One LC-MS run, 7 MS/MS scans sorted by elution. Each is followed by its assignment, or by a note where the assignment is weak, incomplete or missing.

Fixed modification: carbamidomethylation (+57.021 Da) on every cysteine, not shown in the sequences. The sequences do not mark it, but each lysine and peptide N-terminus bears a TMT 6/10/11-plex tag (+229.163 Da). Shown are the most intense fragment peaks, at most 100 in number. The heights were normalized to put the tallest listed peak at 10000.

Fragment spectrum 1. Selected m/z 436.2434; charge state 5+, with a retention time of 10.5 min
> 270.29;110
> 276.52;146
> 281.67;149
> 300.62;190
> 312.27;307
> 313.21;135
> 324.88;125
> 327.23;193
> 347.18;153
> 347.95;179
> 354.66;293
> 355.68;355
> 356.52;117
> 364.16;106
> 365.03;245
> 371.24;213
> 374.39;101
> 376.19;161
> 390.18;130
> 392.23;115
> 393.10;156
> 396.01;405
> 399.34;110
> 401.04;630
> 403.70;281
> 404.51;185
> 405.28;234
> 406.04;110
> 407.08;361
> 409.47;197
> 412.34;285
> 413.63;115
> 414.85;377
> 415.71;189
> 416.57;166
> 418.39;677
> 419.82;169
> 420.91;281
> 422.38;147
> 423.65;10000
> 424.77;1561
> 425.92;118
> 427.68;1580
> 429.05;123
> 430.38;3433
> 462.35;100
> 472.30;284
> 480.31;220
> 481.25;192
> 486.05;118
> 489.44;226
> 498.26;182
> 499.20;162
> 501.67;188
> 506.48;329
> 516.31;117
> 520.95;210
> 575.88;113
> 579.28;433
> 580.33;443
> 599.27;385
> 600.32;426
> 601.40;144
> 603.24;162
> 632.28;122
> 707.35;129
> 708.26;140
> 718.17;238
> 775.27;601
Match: no confident match
Precursor neutral mass: 2176.181 Da

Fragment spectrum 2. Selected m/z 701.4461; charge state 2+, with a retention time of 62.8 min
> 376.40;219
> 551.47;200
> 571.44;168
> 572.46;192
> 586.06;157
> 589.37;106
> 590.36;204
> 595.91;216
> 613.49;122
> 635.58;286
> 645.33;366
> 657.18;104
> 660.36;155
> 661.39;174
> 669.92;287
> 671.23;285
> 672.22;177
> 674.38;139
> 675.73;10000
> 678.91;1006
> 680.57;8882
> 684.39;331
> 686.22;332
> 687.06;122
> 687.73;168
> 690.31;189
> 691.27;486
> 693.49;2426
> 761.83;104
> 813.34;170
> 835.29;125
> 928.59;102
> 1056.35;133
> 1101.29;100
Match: none found
Precursor neutral mass: 1400.878 Da

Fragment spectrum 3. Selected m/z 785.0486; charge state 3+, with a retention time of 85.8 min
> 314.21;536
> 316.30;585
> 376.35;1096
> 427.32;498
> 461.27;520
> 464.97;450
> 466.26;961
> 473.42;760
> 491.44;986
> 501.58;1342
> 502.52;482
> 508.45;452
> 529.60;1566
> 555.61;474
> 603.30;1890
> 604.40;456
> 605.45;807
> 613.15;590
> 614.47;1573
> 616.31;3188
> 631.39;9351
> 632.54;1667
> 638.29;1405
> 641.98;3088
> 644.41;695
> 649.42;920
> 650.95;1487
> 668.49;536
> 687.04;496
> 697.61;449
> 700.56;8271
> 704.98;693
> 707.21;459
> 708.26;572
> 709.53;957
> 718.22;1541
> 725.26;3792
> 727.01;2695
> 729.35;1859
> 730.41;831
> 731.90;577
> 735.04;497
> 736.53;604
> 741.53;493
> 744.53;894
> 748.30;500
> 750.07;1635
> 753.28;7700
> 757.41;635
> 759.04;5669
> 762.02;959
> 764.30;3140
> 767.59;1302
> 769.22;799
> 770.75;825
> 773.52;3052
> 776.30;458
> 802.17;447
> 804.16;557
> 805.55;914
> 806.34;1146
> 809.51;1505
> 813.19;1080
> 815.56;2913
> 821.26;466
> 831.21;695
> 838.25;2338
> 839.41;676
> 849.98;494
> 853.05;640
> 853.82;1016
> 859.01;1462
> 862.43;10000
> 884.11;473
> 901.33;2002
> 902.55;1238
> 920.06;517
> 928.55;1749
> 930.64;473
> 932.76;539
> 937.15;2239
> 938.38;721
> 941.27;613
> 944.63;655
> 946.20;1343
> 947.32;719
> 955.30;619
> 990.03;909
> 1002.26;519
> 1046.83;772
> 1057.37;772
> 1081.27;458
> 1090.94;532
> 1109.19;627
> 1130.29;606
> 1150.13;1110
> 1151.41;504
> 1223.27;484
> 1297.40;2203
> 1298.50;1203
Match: SALLDGDTQNYDLDHGFSR, probability 99%
PTMs: only the fixed ones
From protein: BTB/POZ domain-containing protein 9 (BTBD9, Q96Q07)
Precursor neutral mass: 2352.124 Da
What each peak is:
466.26: y4
603.30: y5
718.22: y6
831.21: y7
946.20: y8
727.01: y12^2
614.47: b4
729.35: b5
901.33: b7
762.02: b12^2
944.63: b15^2
809.51: b13-18^2
813.19: y14^2 or y7-18
604.40: y5 13C
730.41: b5 13C
947.32: y8 13C

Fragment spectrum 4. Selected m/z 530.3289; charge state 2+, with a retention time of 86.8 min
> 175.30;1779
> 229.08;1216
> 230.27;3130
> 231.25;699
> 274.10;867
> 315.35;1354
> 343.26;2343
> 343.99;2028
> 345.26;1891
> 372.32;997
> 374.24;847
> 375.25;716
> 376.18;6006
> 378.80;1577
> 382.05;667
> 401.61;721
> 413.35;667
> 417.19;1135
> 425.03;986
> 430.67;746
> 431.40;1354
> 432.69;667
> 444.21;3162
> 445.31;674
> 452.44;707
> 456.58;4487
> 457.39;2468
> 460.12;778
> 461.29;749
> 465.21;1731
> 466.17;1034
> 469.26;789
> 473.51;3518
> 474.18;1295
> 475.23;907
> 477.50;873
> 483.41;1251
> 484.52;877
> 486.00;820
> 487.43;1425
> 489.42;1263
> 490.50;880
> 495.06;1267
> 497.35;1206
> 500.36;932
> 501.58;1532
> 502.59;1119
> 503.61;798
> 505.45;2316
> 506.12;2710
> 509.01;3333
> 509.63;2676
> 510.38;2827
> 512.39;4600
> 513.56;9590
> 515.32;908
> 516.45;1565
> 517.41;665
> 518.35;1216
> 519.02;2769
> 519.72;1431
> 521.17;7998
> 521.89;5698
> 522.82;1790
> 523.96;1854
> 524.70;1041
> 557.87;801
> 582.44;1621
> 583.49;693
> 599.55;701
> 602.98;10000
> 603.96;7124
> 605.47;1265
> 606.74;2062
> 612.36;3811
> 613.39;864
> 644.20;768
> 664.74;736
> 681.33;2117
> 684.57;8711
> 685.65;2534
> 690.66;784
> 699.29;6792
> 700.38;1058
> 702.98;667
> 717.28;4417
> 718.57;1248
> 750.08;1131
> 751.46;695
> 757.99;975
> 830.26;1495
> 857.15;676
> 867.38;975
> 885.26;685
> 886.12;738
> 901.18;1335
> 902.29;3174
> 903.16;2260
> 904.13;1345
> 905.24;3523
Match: LLGVSWR, probability 75%
Precursor neutral mass: 1058.643 Da
What each peak is:
717.28: y6
343.26: b1
612.36: b4
699.29: b5
681.33: b5-18
867.38: b6-18
521.17: parent-18^2
613.39: b4 13C
700.38: b5 13C

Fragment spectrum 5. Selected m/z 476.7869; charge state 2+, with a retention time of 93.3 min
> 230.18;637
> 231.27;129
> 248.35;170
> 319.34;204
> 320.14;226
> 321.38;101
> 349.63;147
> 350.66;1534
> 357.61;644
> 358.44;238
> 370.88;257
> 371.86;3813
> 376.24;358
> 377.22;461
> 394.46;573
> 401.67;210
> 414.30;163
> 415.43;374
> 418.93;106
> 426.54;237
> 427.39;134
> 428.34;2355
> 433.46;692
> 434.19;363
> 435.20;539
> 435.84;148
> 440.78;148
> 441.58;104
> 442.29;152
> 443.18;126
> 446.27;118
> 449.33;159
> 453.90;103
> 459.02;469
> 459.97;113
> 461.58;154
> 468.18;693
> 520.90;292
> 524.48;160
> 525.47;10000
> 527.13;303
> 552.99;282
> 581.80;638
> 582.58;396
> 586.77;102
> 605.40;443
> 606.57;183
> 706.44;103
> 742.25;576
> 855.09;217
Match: no confident match
Precursor neutral mass: 951.559 Da

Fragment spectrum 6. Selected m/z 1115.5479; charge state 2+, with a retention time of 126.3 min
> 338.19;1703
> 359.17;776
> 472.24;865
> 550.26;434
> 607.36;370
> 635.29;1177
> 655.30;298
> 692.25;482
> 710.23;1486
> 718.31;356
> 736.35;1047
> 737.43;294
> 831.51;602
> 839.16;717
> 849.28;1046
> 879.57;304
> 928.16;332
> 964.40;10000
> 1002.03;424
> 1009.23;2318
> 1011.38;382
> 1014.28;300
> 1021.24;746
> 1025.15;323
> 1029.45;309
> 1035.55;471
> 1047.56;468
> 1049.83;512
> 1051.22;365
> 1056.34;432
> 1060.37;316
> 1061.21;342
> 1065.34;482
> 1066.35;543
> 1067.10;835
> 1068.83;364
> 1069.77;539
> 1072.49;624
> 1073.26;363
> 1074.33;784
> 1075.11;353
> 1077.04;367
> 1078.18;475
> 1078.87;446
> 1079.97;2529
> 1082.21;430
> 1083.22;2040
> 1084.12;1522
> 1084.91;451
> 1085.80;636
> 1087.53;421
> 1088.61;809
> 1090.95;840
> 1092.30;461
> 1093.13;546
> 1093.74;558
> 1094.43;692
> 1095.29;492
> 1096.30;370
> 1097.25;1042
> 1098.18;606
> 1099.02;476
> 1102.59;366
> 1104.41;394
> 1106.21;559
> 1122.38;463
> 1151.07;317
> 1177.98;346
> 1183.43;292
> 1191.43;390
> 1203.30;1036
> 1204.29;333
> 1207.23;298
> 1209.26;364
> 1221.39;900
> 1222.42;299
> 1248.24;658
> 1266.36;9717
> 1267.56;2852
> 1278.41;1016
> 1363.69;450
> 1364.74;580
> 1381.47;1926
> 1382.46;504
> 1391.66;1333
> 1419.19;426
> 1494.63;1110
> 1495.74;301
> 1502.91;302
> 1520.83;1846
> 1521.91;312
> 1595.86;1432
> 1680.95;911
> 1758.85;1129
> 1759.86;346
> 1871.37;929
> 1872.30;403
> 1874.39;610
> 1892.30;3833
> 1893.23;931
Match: ELYTLDGTVGIECPDYR, probability 99%
PTMs: only the fixed ones
From protein: FAST kinase domain-containing protein 5, mitochondrial (FASTKD5, Q7L8L6)
Precursor neutral mass: 2229.081 Da
What each peak is:
338.19: y2
550.26: y4
710.23: y5
839.16: y6
1009.23: y8
1266.36: y11
1381.47: y12
1494.63: y13
1595.86: y14
1758.85: y15
359.17: b1
472.24: b2
635.29: b3
736.35: b4
849.28: b5
964.40: b6
1122.38: b8
1221.39: b9
1278.41: b10
1391.66: b11
1520.83: b12
1680.95: b13
692.25: y5-18
1191.43: y10-18
718.31: b4-18
831.51: b5-18
1104.41: b8-18
607.36: a3
737.43: b4 13C
1222.42: b9 13C
1382.46: y12 13C
1495.74: y13 13C
1521.91: b12 13C

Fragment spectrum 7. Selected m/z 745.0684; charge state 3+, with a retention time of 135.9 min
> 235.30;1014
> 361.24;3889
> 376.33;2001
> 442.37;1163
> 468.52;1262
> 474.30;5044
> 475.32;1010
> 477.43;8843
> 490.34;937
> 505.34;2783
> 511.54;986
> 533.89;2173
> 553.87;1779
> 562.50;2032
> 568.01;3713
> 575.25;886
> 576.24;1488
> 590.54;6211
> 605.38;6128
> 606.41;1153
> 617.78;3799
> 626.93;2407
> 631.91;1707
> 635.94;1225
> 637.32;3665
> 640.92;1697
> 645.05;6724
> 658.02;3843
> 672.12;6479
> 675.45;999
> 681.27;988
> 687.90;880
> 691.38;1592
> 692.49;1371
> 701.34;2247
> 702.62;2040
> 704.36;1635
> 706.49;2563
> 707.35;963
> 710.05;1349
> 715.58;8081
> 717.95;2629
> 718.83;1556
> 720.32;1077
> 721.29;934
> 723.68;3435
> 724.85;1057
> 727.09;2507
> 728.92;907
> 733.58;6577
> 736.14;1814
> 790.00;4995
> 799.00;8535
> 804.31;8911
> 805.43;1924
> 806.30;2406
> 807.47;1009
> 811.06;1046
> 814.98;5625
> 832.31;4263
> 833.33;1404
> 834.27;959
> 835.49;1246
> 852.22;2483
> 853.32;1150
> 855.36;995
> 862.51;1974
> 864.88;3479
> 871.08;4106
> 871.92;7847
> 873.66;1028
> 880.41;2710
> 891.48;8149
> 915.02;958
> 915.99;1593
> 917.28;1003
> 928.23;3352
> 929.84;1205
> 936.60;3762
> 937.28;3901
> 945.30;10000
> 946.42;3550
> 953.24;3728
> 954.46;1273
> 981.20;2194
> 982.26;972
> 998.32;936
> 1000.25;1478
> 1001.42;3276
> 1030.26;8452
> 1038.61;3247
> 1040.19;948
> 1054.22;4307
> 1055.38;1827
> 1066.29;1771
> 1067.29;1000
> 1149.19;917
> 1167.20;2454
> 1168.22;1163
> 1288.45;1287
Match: IFDVQLPHYSPSDEK, probability 99%
PTMs: only the fixed ones
From protein: Prostacyclin synthase (PTGIS, Q16647)
Precursor neutral mass: 2232.183 Da
What each peak is:
376.33: y1
505.34: y2
804.31: y5
891.48: y6
1054.22: y7
1288.45: y9
645.05: y9^2
701.34: y10^2
814.98: y12^2
490.34: b2
605.38: b3
704.36: b4
832.31: b5
945.30: b6
590.54: b8^2
672.12: b9^2
715.58: b10^2
864.88: b13^2
606.41: b3 13C
805.43: y5 13C
833.33: b5 13C
946.42: b6 13C
1055.38: y7 13C

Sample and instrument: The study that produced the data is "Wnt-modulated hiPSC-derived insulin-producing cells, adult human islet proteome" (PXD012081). Sample organism: Homo sapiens. The sample: run type: fraction series; material: hiPSC-derived pancreatic endocrine cells and adult pancreatic islets (mixed in TMT pool); extract: basic pH reversed-phase peptide fraction. Peptides were generated by digestion with trypsin. MS instrument: Orbitrap Fusion | fragmentation: CID. Fragment tolerance: 0.5 m/z.